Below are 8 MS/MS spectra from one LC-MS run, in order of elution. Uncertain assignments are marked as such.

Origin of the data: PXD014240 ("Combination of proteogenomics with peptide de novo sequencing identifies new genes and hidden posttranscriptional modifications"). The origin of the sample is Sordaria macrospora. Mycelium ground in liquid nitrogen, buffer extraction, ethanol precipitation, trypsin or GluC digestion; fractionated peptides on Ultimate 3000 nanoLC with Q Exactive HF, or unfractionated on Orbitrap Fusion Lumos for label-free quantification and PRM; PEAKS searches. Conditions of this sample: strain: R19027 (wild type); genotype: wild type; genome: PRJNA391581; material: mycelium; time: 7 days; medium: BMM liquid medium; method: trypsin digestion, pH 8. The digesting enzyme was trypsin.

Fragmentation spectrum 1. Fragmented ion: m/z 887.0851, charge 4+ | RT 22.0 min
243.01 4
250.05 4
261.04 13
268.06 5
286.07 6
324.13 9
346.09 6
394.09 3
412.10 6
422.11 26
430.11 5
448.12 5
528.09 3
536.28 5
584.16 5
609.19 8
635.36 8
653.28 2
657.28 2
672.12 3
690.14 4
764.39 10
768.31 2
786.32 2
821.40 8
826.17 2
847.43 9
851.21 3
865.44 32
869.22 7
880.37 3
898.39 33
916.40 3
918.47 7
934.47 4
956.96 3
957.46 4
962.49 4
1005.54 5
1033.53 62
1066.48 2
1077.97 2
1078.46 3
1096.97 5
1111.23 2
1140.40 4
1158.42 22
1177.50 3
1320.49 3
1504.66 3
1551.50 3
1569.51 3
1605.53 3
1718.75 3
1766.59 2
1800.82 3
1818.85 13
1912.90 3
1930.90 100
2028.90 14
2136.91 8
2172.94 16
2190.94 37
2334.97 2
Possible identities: unknown

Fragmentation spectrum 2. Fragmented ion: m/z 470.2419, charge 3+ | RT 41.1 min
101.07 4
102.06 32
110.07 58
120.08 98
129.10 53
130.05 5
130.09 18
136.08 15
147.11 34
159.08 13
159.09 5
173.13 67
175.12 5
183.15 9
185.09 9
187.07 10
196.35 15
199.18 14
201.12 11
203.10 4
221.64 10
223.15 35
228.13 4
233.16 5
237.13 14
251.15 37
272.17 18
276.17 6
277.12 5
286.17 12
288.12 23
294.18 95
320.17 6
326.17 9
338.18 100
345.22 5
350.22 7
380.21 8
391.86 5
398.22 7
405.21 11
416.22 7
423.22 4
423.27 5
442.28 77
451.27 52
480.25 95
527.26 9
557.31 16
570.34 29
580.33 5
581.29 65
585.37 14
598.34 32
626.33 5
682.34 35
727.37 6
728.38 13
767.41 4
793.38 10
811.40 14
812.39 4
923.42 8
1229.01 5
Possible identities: unidentified

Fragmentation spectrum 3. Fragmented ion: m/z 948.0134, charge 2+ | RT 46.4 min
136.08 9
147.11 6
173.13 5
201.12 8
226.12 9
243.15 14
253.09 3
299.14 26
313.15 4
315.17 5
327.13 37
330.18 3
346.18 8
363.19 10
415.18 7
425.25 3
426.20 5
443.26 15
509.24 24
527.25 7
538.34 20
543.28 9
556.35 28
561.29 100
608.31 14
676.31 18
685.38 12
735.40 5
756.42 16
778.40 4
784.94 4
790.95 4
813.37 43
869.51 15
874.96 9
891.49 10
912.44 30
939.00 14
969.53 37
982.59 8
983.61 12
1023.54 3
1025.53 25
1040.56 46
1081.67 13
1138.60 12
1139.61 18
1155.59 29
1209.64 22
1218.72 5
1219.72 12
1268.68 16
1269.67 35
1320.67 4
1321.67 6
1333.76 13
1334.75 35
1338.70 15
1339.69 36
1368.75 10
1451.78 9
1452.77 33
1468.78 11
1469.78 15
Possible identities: no peptide assigned
Several fragments fit a peptide of similar m/z: LSNKLEALLVHDPTTDK (2+), giving 147.11 y1, 201.12 b2, 315.17 b3, 363.19 y3, 443.26 b4, 556.35 b5, 561.29 y5, 676.31 y6, 685.38 b6, 756.42 b7, 813.37 y7, 869.51 b8, 912.44 y8, 982.59 b9, 1025.53 y9, 1081.67 b10, 1209.64 y11, 1218.72 b11, 1338.70 y12, 1451.78 y13

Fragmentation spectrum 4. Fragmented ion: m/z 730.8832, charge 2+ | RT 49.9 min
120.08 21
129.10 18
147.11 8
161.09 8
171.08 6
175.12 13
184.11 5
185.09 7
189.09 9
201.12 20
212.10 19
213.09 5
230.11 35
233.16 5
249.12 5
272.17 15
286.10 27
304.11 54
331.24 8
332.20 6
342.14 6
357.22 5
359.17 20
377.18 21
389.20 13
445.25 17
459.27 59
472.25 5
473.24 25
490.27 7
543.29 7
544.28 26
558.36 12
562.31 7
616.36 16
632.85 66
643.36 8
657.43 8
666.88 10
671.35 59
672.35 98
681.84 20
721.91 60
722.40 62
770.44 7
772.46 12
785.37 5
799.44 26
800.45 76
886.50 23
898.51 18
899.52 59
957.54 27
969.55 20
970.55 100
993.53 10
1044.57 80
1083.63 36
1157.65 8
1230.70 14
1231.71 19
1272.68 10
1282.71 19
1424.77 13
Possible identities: none found

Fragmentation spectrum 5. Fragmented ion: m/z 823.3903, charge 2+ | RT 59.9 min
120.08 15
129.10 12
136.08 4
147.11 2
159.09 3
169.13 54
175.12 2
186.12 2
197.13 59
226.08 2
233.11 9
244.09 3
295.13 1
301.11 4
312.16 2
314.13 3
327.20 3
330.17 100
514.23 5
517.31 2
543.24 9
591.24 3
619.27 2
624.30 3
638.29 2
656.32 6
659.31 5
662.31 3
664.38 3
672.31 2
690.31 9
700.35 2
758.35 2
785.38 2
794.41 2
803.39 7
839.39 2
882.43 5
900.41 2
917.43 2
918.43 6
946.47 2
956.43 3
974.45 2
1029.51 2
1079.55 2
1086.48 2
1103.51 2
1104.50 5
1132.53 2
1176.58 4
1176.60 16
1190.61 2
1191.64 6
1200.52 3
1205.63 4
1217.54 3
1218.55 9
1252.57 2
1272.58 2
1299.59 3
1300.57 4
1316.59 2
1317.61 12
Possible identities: unidentified

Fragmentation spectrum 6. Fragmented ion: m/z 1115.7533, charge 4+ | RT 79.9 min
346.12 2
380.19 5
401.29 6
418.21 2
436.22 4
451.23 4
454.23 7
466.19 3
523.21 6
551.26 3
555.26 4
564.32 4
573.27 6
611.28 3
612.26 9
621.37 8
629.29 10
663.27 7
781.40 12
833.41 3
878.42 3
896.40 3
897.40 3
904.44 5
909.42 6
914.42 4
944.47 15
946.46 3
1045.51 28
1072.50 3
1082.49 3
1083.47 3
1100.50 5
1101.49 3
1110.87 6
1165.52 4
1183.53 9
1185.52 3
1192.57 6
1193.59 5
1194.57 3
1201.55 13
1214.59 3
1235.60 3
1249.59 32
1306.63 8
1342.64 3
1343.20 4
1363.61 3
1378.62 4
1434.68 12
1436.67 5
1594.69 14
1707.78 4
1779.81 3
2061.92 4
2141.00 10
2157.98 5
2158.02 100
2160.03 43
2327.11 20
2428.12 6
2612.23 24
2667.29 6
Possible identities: unknown

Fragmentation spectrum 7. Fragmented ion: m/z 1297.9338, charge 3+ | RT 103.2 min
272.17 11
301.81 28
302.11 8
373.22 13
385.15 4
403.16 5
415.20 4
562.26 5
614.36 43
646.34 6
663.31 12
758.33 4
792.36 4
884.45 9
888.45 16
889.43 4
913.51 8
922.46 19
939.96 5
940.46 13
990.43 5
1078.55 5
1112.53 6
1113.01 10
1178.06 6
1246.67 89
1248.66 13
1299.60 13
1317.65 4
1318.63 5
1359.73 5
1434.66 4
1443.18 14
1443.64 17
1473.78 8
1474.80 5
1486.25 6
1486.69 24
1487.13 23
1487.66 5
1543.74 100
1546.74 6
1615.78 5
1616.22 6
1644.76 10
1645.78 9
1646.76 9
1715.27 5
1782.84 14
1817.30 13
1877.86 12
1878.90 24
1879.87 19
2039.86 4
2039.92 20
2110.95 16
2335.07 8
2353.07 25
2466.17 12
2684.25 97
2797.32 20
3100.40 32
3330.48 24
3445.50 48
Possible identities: unassigned
Several fragments fit a peptide of similar m/z: FIWDTEESSLSMIELAC[Carbamidomethyl]PHTPESGMEALDQITPR (3+), giving 272.17 y2, 373.22 y3, 562.26 b4, 614.36 y5, 663.31 b5, 792.36 b6, 913.51 y8, 1317.65 y12, 1543.74 y14, 1878.90 y17

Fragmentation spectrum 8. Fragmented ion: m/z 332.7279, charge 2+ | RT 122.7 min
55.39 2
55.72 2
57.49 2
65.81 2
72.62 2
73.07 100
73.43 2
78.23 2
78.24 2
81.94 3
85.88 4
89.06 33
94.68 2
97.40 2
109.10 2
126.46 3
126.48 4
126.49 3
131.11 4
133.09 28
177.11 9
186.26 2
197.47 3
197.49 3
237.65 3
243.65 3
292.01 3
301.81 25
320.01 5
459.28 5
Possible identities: none found